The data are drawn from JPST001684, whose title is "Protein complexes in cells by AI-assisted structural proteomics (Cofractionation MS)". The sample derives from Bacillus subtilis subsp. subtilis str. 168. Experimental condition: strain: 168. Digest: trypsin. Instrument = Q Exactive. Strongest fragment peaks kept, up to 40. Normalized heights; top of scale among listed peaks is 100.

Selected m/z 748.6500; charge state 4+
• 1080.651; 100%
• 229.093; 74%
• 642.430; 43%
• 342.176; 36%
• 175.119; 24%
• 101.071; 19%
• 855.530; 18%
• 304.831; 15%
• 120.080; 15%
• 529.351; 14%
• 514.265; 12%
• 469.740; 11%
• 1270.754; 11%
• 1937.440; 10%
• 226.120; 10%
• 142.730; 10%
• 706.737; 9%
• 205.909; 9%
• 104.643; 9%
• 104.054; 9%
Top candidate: NNILSQASQAMLAQANQQPQNVLQLLR
Reliability: 90%
Modifications: none
Chemical formula: C126H215N41O41S
Monoisotopic mass: 2990.5720 Da
Share of listed intensity explained: 72%
Backbone bonds with an ion: 6 of 26
From protein: Flagellin (hag, P02968)
Location: 278-304
Organism: Bacillus subtilis
Observed mass: 2990.571 Da
Peak identities:
101.071 immonium Q
104.054 immonium M
175.119 y1
226.120 int. QP
229.093 b2
342.176 b3
529.351 y4
642.430 y5
1080.651 y9